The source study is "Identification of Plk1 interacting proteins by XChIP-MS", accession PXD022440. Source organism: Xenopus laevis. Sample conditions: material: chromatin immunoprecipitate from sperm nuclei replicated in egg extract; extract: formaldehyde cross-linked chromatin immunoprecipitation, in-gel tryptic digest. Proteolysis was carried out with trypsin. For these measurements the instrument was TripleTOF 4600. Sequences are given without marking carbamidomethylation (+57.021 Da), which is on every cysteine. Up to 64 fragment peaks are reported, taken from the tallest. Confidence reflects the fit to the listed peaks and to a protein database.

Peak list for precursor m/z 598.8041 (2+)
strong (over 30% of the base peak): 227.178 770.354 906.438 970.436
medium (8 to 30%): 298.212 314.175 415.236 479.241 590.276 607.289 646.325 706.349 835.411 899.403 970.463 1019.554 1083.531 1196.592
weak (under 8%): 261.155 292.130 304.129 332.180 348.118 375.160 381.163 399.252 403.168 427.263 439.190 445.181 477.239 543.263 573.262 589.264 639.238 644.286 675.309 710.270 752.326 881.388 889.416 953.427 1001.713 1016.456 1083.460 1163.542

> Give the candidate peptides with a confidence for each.
LLAEYQM[Oxidation]ANK
ID confidence: confident

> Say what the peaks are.
y8 970.436; y8-CH4SO 906.438; y6 770.354; b2 227.178; y7 899.403; y9 1083.531; y4-CH4SO 415.236; y5 607.289; internal-LAE 314.175; b3 298.212; y5-NH3 590.276; y2 261.155; internal-YQ 292.130; y8-NH3 953.427; internal-LAEY 477.239; b4 427.263; y7-H2O 881.388